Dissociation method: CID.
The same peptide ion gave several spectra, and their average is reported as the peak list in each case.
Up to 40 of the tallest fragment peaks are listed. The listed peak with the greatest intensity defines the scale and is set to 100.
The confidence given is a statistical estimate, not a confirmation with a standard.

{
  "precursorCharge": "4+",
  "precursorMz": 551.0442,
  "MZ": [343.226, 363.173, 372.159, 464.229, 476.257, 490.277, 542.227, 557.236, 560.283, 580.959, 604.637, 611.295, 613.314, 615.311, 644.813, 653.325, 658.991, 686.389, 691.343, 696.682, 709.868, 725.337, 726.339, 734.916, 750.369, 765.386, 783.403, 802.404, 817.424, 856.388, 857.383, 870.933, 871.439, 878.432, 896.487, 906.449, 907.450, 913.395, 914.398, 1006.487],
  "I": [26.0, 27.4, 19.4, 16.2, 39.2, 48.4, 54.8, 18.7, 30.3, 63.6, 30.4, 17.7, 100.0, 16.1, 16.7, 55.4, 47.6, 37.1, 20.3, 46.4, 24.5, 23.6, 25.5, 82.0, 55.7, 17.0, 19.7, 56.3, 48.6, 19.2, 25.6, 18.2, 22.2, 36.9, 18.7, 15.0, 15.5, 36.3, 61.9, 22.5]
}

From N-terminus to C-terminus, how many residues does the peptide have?
18 residues in total.

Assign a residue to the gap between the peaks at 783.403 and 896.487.
Between the peaks lies a gap of 113.084, matching leucine or isoleucine (L/I), for which the residue mass is 113.084.

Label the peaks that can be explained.
y3 at 363.173 | int YAH at 372.159 | y4 at 476.257 | y9^2 at 560.283 | y14^3 at 580.959 | y15^3 at 604.637 | y5 at 613.314 | y10-17^2 at 644.813 | y10^2 at 653.325 | y16^3 at 658.991 | y17^3 at 696.682 | y11^2 at 709.868 | y6 at 750.369 | b7-18 at 765.386 | b7 at 783.403 | y13^2 at 802.404 | y14^2 at 870.933 | y14^2 isotope at 871.439 | y7 at 878.432 | b8 at 896.487 | y15^2 at 906.449 | y8 at 1006.487

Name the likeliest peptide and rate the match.
LLYAHGQLWLQQHHIMGR
Confidence: 99%
Other contenders: none found

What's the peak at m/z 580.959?
Identity of m/z 580.959: y14^3 - the last 14 residues (HGQLWLQQHHIMGR), charge 3+.